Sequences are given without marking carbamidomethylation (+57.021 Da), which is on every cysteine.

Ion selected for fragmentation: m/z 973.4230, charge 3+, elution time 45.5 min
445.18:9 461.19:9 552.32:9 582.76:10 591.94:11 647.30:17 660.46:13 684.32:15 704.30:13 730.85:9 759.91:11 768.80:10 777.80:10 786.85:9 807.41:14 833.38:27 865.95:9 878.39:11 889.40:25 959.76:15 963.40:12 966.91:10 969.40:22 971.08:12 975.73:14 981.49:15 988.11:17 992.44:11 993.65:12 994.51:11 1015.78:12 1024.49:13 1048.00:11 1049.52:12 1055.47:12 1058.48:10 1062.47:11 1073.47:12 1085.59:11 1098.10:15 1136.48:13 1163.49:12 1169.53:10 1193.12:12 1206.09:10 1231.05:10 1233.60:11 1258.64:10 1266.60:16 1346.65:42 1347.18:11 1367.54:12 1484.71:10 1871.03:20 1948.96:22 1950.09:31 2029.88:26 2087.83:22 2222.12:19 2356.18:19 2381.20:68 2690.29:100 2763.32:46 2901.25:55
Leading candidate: SGTGTNWANPAYEWGYTDNWANTDAR
Confidence: 0.90
PTMs: none
Molecular formula: C128H172N36O44
Backbone bonds with an ion: 7 of 25
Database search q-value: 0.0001
Protein's organism: Flavobacterium johnsoniae
What each peak is:
y6: 647.30
y7: 833.38
y9: 1062.47
y10: 1163.49
y16^2: 966.91
y17: 2029.88
b7: 704.30
b9: 889.40
b10-NH3: 969.40

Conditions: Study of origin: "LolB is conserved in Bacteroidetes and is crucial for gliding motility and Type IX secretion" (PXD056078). Sample: Flavobacterium johnsoniae. Proteins were proteolysed with trypsin. The instrument in this experiment was timsTOF Pro.